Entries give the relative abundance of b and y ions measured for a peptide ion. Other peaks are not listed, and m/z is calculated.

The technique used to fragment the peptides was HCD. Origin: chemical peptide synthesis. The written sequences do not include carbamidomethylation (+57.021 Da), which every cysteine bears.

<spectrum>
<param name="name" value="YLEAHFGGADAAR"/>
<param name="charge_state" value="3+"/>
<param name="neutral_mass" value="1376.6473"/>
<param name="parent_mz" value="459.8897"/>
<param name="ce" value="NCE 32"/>
<MZ>175.119 246.156 277.155 317.193 432.220 451.217 486.736 503.257 551.257 560.279 607.799 617.300 764.369 901.427 972.465</MZ>
<ab>130 30 70 310 80 650 180 40 220 160 290 1000 1000 80 50</ab>
<ann>"y1" "y2" "b2" "y3" "y4" "y9^2+" "y10^2+" "y5" "y11^2+" "y6" "y12^2+" "y7" "y8" "y9" "y10"</ann>
</spectrum>

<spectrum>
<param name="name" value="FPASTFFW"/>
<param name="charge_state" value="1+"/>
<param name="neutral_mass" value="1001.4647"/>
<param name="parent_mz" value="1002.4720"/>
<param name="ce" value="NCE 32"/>
<MZ>205.097 245.128 316.166 352.166 403.198 504.245 651.314 798.382 855.404</MZ>
<ab>293 948 828 811 604 1000 828 224 241</ab>
<ann>"y1" "b2" "b3" "y2" "b4" "b5" "b6" "b7" "y7"</ann>
</spectrum>

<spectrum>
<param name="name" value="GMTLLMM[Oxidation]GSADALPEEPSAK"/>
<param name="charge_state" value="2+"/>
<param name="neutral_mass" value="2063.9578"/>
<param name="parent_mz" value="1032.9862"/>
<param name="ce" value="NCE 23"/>
<MZ>290.117 402.235 403.201 516.285 531.277 647.326 757.373 775.347 794.361 831.889 851.382 870.457 888.431 938.414 938.955 941.494 1009.452 1056.521 1124.479 1127.558 1195.516 1214.590 1271.611 1308.600 1418.647 1549.687 1663.738</MZ>
<ab>10 310 40 80 60 50 1000 40 80 40 30 110 40 40 40 60 30 100 40 70 90 40 140 350 90 70 50</ab>
<ann>"b3" "y4" "b4" "b5" "y5" "b6" "y7" "y15^2+" "b7" "y16^2+" "b8" "y8" "y17^2+" "b9" "y18^2+" "y9" "b10" "y10" "b11" "y11" "b12" "y12" "y13" "b13" "y14" "y15" "b16"</ann>
</spectrum>

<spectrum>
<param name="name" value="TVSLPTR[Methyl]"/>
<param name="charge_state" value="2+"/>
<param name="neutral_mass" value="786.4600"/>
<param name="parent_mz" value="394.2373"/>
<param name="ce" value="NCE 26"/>
<MZ>189.135 201.123 288.155 387.235 500.319 587.351 686.420</MZ>
<ab>80 280 40 200 50 1000 10</ab>
<ann>"y1" "b2" "b3" "y3" "y4" "y5" "y6"</ann>
</spectrum>

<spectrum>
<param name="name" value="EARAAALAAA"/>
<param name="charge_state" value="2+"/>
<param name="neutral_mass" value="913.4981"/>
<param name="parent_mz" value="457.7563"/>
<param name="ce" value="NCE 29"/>
<MZ>161.092 232.129 285.653 342.195 377.714 428.225 499.262 570.299 683.383 754.421 825.458</MZ>
<ab>310 30 10 100 80 10 30 260 630 1000 90</ab>
<ann>"y2" "y3" "b6^2+" "b7^2+" "b8^2+" "b4" "b5" "b6" "b7" "b8" "b9"</ann>
</spectrum>

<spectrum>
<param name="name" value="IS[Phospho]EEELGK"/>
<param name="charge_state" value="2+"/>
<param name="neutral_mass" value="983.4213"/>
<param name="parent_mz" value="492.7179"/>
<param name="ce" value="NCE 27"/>
<MZ>147.113 204.134 281.090 317.218 410.132 446.261 539.175 575.304 668.217 704.346 871.344</MZ>
<ab>150 480 190 410 10 280 20 450 40 510 1000</ab>
<ann>"y1" "y2" "b2" "y3" "b3" "y4" "b4" "y5" "b5" "y6" "y7"</ann>
</spectrum>

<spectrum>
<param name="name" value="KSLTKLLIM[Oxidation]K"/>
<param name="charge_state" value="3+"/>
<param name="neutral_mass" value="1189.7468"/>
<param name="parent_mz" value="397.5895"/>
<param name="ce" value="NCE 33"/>
<MZ>147.113 216.134 294.148 329.218 336.226 381.251 392.768 407.232 430.266 431.775 488.317 520.316 522.828 531.833 558.361 633.400 671.445 761.495 784.529 862.543</MZ>
<ab>362 43 1000 85 43 64 43 681 192 106 64 575 43 128 234 298 85 106 21 192</ab>
<ann>"y1" "b2" "y2" "b3" "b6^2+" "y6^2+" "b7^2+" "y3" "b4" "y7^2+" "y8^2+" "y4" "b9^2+" "y9^2+" "b5" "y5" "b6" "y6" "b7" "y7"</ann>
</spectrum>

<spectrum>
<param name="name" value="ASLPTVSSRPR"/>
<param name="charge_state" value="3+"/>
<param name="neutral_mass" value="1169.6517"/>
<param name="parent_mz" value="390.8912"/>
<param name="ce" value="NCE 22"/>
<MZ>159.076 401.730 450.257 506.799 550.315</MZ>
<ab>30 40 1000 170 110</ab>
<ann>"b2" "y7^2+" "y8^2+" "y9^2+" "y10^2+"</ann>
</spectrum>

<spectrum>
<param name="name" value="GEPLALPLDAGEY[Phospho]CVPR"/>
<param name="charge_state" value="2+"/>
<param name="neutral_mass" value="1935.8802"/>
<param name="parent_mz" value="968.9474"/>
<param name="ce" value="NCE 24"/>
<MZ>175.119 272.172 284.124 397.208 468.245 581.329 678.382 678.786 735.328 770.847 774.300 791.466 875.915 960.365 977.530 1031.402 1146.429 1259.513 1356.565 1469.649 1540.687</MZ>
<ab>10 50 20 30 250 610 10 190 120 10 20 20 540 120 50 90 70 10 1000 100 50</ab>
<ann>"y1" "y2" "b3" "b4" "b5" "b6" "b7" "y11^2+" "y12^2+" "y13^2+" "y5" "b8" "y15^2+" "y7" "b10" "y8" "y9" "y10" "y11" "y12" "y13"</ann>
</spectrum>

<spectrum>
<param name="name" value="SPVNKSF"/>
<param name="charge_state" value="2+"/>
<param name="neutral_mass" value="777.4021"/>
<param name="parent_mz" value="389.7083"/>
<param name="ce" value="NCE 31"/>
<MZ>166.086 185.092 253.118 263.653 284.160 346.192 381.213 495.256 526.298 594.325 691.377</MZ>
<ab>260 340 90 70 40 1000 260 360 120 330 60</ab>
<ann>"y1" "b2" "y2" "b5^2+" "b3" "y6^2+" "y3" "y4" "b5" "y5" "y6"</ann>
</spectrum>

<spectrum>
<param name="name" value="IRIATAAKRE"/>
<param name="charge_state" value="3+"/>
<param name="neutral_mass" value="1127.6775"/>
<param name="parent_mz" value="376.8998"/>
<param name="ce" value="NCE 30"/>
<MZ>148.060 192.142 216.632 227.660 252.150 270.192 278.184 287.669 304.162 313.703 338.193 373.711 383.277 430.253 432.257 454.314 503.294 508.304 555.361 574.331 626.398 675.378 697.436 746.416</MZ>
<ab>10 10 40 30 220 200 50 200 150 10 80 30 260 40 540 520 1000 110 370 590 240 140 30 30</ab>
<ann>"y1" "b3^2+" "y3^2+" "b4^2+" "y4^2+" "b2" "b5^2+" "y5^2+" "y2" "b6^2+" "y6^2+" "y7^2+" "b3" "y8^2+" "y3" "b4" "y4" "y9^2+" "b5" "y5" "b6" "y6" "b7" "y7"</ann>
</spectrum>